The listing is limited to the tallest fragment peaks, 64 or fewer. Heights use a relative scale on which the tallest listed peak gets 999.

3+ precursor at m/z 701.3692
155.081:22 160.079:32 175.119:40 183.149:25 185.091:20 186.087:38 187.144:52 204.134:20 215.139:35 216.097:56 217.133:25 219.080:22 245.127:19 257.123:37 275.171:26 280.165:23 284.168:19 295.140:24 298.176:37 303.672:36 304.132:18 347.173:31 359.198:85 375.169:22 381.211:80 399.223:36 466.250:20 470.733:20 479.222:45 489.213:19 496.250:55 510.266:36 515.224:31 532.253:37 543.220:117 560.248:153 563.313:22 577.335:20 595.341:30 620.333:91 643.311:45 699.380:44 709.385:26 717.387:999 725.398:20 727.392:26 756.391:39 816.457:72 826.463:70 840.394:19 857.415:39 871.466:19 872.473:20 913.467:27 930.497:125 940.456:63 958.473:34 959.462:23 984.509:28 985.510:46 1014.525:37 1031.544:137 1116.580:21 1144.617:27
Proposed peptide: ANAM[Oxidation]GVPSLTITNVPGSTLSR [0.99]
PTMs: oxidation on M4 | Mass error: +1.0 ppm | Backbone bonds with an ion: 11 of 20 | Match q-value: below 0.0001 | Neutral mass: 2101.086 Da
Assignments: 155.081 = internal PG; 175.119 = y1; 185.091 = internal PS; 186.087 = b2; 187.144 = internal LT-CO; 215.139 = internal LT; 216.097 = internal TN; 219.080 = internal AM[Oxidation]; 245.127 = y2-NH3; 257.123 = b3; 280.165 = internal PSL-H2O; 298.176 = internal PSL; 304.132 = internal M[Oxidation]GV; 359.198 = y7^2; 375.169 = internal AM[Oxidation]GV; 399.223 = internal PSLT; 496.250 = b6-CH4SO; 532.253 = a6; 543.220 = b6-NH3; 560.248 = b6; 563.313 = y5; 620.333 = y6; 699.380 = y7-H2O; 717.387 = y7; 816.457 = y8; 840.394 = b9-NH3; 857.415 = b9; 913.467 = y9-NH3; 930.497 = y9; 940.456 = b10-H2O; 1014.525 = y10-NH3; 1031.544 = y10
Probable co-eluting peptide: RSENGVIIDPFFLTPEHK/3 at m/z 700.36, with 510.266 = y4; 643.311 = b6; 871.466 = y7; 984.509 = b9

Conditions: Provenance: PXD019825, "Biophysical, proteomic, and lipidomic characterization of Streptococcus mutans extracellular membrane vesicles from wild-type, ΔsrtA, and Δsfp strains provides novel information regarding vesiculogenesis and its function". Sample organism: Streptococcus mutans serotype C. Proteins were subjected to digestion with trypsin. Run on Q Exactive HF.